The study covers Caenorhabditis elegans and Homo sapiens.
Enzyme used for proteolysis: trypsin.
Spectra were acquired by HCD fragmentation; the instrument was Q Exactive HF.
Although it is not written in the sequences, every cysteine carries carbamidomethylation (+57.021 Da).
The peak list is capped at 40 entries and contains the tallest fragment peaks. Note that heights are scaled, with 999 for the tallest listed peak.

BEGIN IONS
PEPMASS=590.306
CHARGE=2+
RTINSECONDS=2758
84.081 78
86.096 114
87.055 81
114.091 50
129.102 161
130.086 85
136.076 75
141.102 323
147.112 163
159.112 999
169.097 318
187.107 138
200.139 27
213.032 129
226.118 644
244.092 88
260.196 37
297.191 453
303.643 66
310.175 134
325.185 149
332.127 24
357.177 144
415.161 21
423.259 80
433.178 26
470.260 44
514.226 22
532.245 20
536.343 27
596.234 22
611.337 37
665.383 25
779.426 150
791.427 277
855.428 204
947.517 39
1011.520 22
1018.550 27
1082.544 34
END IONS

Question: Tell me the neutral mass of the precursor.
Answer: 1178.597 Da; that is (m/z − 1.00728) times 2.

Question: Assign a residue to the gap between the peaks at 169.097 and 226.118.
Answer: With a residue mass of 57.021, glycine (G) matches the gap of 57.021.

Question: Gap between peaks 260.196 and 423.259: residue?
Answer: A difference of 163.063 is observed; it matches tyrosine (Y), residue mass 163.063.

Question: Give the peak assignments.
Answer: K-17 immonium at 84.081 | L/I immonium at 86.096 | y1-18 at 129.102 | y1-17 at 130.086 | Y immonium at 136.076 | a2 at 141.102 | y1 at 147.112 | b2 at 169.097 | b3 at 226.118 | y2 at 260.196 | a4 at 297.191 | b4 at 325.185 | int(PM[Oxidation]S) at 332.127 | y3 at 423.259 | int(PM[Oxidation]ST) at 433.178 | int(PM[Oxidation]STY) at 596.234 | y5 at 611.337 | y7-64 at 791.427 | y7 at 855.428 | y9-64 at 947.517 | y9 at 1011.520 | y10-64 at 1018.550 | y10 at 1082.544

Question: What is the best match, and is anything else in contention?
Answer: PAGVPM[Oxidation]STYLK (0.99)

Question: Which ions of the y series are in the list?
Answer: y1, y2, y3, y5, y7, y9 and y10.

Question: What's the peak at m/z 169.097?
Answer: m/z 169.097 = b2; the first 2 residues (PA), charge 1+.